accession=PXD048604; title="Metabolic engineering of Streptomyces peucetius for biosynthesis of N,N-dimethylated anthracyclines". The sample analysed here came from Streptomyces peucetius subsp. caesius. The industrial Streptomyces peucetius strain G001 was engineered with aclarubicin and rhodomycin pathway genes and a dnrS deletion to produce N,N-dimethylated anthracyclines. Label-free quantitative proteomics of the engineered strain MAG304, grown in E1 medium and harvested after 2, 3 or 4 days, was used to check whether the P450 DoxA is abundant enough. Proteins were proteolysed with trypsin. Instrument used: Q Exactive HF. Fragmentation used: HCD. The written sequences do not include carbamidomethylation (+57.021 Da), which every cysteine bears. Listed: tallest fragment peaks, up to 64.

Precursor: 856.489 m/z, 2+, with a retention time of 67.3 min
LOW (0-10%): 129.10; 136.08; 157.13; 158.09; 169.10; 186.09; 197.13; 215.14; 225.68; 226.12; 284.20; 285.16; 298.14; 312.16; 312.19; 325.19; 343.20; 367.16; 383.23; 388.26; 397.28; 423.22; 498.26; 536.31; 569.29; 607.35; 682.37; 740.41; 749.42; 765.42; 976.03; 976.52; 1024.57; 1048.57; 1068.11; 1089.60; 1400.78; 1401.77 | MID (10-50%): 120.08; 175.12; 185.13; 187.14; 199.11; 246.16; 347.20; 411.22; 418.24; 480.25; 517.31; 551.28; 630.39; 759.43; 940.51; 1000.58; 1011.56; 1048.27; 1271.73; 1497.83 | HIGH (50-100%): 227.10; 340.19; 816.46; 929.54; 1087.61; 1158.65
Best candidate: TLPELASALGELVATAR
Confidence: 0.99
Monoisotopic mass: 1710.9516 Da
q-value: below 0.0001
Assignments: 175.12 [y1] | 246.16 [y2] | 347.20 [y3] | 418.24 [y4] | 517.31 [y5] | 630.39 [y6] | 759.43 [y7] | 816.46 [y8] | 929.54 [y9] | 1000.58 [y10] | 1087.61 [y11] | 1158.65 [y12] | 1271.73 [y13] | 1400.78 [y14] | 1497.83 [y15] | 749.42 [y15²⁺] | 215.14 [b2] | 312.19 [b3] | 158.09 [y1-NH3] | 740.41 [y15-H2O²⁺] | 197.13 [b2-H2O] | 423.22 [b4-H2O] | 536.31 [b5-H2O] | 607.35 [b6-H2O] | 765.42 [b8-H2O] | 187.14 [a2] | 284.20 [a3] | 157.13 [int LA-CO] | 185.13 [int LA] | 199.11 [int PE-CO] | 227.10 [int PE] | 340.19 [int LPE] | 343.20 [int LASA] | 411.22 [int PELA] | 498.26 [int PELAS] | 569.29 [int PELASA]